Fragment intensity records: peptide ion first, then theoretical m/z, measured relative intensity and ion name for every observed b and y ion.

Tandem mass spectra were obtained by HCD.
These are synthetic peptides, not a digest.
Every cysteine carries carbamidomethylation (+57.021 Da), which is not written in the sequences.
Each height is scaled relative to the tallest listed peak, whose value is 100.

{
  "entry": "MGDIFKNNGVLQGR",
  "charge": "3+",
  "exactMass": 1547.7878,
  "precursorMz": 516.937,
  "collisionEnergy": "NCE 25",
  "productMz": [175.119, 189.069, 232.140, 237.145, 286.679, 304.096, 360.199, 417.180, 460.718, 473.283, 489.229, 493.281, 538.763, 564.249, 566.815, 572.352, 623.357, 629.373, 680.870, 692.344, 709.381, 743.416, 806.387, 857.459, 977.451, 985.554, 1076.519],
  "I": [2.0, 8.0, 6.0, 8.0, 2.0, 16.0, 16.0, 4.0, 1.0, 70.0, 9.0, 11.0, 2.0, 3.0, 33.0, 7.0, 16.0, 7.0, 30.0, 2.0, 100.0, 3.0, 2.0, 9.0, 14.0, 2.0, 3.0],
  "annotation": ["y1", "b2", "y2", "y4^2+", "y5^2+", "b3", "y3", "b4", "b8^2+", "y4", "b9^2+", "y9^2+", "b10^2+", "b5", "y10^2+", "y5", "y11^2+", "y6", "y12^2+", "b6", "y13^2+", "y7", "b7", "y8", "b9", "y9", "b10"]
}

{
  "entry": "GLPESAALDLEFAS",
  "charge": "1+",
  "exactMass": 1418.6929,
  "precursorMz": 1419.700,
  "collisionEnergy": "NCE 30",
  "productMz": [268.166, 397.208, 484.240, 555.277, 566.282, 626.314, 739.398, 794.393, 854.425, 865.430, 967.509, 1096.552, 1243.620, 1249.595],
  "I": [6.0, 16.0, 9.0, 36.0, 4.0, 100.0, 44.0, 5.0, 54.0, 5.0, 29.0, 26.0, 11.0, 18.0],
  "annotation": ["b3", "b4", "b5", "b6", "y5", "b7", "b8", "y7", "b9", "y8", "b10", "b11", "b12", "y12"]
}

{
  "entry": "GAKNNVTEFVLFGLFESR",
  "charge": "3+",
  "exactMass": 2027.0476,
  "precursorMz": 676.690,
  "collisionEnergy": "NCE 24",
  "productMz": [175.119, 262.151, 343.185, 391.194, 407.706, 428.222, 481.241, 484.764, 530.775, 534.298, 538.262, 584.315, 587.317, 651.346, 660.851, 672.353, 685.363, 689.362, 708.367, 745.904, 814.405, 819.438, 855.436, 927.475, 961.474, 968.520, 1060.542, 1067.588, 1173.626, 1214.657, 1343.699],
  "I": [2.0, 13.0, 1.0, 13.0, 4.0, 11.0, 19.0, 8.0, 22.0, 1.0, 37.0, 7.0, 15.0, 21.0, 8.0, 2.0, 3.0, 7.0, 100.0, 5.0, 13.0, 1.0, 79.0, 1.0, 20.0, 41.0, 23.0, 6.0, 13.0, 2.0, 1.0],
  "annotation": ["y1", "y2", "b7^2+", "y3", "b8^2+", "y7^2+", "b9^2+", "y8^2+", "b10^2+", "y9^2+", "y4", "b6", "b11^2+", "y5", "b12^2+", "y11^2+", "b7", "b13^2+", "y6", "b14^2+", "b8", "b15^2+", "y7", "b17^2+", "b9", "y8", "b10", "y9", "b11", "y10", "y11"]
}

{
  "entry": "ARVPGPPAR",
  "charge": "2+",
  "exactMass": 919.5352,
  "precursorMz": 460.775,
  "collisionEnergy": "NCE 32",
  "productMz": [175.119, 220.634, 228.146, 289.674, 297.672, 327.214, 338.200, 343.209, 347.206, 373.719, 425.256, 440.262, 481.288, 497.283, 578.341, 594.336, 675.394, 693.404, 746.431],
  "I": [43.0, 3.0, 28.0, 10.0, 23.0, 17.0, 9.0, 2.0, 3.0, 2.0, 5.0, 10.0, 35.0, 11.0, 7.0, 100.0, 3.0, 40.0, 24.0],
  "annotation": ["y1", "y4^2+", "b2", "b6^2+", "y6^2+", "b3", "b7^2+", "y3", "y7^2+", "b8^2+", "y8^2+", "y4", "b5", "y5", "b6", "y6", "b7", "y7", "b8"]
}